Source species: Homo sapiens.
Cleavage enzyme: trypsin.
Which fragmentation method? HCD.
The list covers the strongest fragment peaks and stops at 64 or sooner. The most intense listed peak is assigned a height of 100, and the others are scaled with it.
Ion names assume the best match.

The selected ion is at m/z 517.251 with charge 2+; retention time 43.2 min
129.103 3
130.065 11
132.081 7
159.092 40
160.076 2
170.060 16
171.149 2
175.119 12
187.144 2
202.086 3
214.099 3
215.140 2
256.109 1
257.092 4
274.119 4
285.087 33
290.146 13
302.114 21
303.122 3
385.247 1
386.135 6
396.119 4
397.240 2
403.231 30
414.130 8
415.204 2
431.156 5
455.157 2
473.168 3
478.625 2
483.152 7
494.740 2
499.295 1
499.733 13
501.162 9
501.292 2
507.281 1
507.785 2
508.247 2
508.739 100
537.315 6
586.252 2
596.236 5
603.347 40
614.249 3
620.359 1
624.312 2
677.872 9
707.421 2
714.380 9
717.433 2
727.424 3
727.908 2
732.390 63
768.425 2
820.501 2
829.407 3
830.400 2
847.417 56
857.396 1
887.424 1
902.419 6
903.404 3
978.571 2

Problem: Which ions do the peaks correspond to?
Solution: imm(W) (159.09), y1 (175.12), a2 (274.12), y2 (290.15), b2 (302.11), y3 (403.23), y7-H2O++ (415.20), b3 (431.16), parent-H2O++ (508.25), parent-NH3++ (508.74), y5 (603.35), y6-H2O (714.38), y6 (732.39), y7-H2O (829.41), y7 (847.42)

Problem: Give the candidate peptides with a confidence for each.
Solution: WDESLLN[Deamidated]R, 99%

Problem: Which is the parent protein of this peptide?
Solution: Beta-defensin 104 (DEFB104A, Q8WTQ1), residues 62 to 69.

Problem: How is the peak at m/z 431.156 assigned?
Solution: m/z 431.156 is due to b3, that is, the first 3 residues (WDE), charge 1+.